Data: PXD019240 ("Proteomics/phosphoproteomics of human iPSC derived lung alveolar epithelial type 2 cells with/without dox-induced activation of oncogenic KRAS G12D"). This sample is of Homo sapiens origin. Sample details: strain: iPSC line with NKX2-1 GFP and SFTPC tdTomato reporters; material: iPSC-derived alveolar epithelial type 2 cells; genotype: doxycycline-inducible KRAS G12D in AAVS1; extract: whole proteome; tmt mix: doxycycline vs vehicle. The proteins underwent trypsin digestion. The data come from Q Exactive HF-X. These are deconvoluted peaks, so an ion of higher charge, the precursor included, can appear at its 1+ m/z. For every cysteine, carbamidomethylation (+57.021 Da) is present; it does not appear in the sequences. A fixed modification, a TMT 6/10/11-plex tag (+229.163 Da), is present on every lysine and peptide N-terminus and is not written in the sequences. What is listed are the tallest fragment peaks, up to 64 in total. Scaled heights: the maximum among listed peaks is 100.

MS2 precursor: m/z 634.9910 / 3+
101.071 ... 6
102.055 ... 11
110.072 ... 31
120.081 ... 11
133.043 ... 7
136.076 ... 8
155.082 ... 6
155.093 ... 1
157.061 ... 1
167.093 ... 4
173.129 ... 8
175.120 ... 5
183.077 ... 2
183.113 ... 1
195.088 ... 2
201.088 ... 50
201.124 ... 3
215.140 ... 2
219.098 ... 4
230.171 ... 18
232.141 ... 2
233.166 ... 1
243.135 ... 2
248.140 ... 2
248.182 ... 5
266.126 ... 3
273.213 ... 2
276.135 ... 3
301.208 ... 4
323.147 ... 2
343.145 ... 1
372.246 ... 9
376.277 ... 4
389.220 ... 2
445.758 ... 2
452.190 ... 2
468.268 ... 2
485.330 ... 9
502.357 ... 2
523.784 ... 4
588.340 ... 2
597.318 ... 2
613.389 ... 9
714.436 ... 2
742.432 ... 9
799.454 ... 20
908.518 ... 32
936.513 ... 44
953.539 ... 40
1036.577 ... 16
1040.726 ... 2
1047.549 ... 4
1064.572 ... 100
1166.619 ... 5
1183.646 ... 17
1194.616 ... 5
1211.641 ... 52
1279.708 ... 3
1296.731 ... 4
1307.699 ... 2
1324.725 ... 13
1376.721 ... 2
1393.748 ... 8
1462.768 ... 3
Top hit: AALQEGHQFLCSIEA
Certainty: high
Mods: only the fixed ones; Monoisotopic mass: 1901.9508 Da; Mass error: +0.2 ppm; Intensity explained: 84%; Bond coverage: 11 of 14; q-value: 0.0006; Protein's organism: Homo sapiens; Order taken from the database: C11-I13, E14-A15
Marked peaks: immonium Q 101.071, immonium E 102.055, immonium H 110.072, immonium F 120.081, immonium C(cam) 133.043, internal GH-CO 167.093, internal SI-CO 173.129, internal SI-H2O 183.113, internal GH 195.088, y2-H2O 201.088, internal SI 201.124, internal IE-CO 215.140, y2 219.098, tag ion 230.171, internal IE 243.135, internal QF-CO 248.140, internal HQ 266.126, a1 273.213, internal QF 276.135, b1 301.208, internal GHQ 323.147, b2 372.246, internal QFL 389.220, internal QEGH 452.190, b3 485.330, b8-H2O^2+ 523.784, b9-H2O^2+ 597.318, b4 613.389, a5 714.436, b5 742.432, b6 799.454, a7 908.518, b7 936.513, a8 1036.577, b8-NH3 1047.549, b8 1064.572, a9 1183.646, b9-NH3 1194.616, b9 1211.641, a10 1296.731, b10-NH3 1307.699, b10 1324.725